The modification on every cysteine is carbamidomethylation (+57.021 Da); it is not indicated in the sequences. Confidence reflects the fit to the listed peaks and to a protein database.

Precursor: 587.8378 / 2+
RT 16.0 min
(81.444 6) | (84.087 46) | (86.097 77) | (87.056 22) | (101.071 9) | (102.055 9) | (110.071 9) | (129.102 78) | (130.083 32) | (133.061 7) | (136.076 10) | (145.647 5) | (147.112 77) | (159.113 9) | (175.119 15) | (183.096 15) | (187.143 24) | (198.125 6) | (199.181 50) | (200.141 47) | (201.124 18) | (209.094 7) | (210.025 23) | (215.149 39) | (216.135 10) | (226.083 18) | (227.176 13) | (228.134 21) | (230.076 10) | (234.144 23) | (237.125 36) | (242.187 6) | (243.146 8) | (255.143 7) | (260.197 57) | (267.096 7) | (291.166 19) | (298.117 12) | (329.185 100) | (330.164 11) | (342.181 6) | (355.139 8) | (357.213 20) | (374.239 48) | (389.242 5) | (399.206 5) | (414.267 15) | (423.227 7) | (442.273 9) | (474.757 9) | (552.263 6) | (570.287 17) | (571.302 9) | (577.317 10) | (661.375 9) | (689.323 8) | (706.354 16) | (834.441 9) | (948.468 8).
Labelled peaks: 147.112 [y1], 260.197 [y2], 389.242 [y3], 577.317 [y5], 706.354 [y6], 834.441 [y7], 474.757 [y8(2+)], 227.176 [b2], 129.102 [y1-H2O], 242.187 [y2-H2O], 689.323 [y6-NH3], 291.166 [b5-NH3(2+)], 199.181 [a2], 330.164 [SEI internal], 86.097 [imm(L/I)], 87.056 [imm(N)], 102.055 [imm(E)]
Proposed peptide: LINKETSEIK [very strong]
Formula: C51H91N13O18 | Theoretical neutral mass: 1173.6605 Da | Error: +0.5 ppm | Cleavages seen: 7 of 9 | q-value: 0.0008 | Organism: Streptococcus pneumoniae | Observed mass: 1173.661 Da | Order not shown by the fragments: T6-S7

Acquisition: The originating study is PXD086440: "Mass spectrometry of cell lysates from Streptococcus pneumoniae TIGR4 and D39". The study covers Streptococcus pneumoniae TIGR4 and Streptococcus pneumoniae D39. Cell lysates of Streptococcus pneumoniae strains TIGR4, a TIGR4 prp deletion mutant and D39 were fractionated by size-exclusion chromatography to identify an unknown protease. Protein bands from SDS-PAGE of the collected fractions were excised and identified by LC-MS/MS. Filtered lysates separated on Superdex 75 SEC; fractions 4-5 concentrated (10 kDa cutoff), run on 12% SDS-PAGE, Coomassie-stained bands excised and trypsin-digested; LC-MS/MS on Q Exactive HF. Protease used: trypsin. Instrument used: Q Exactive HF.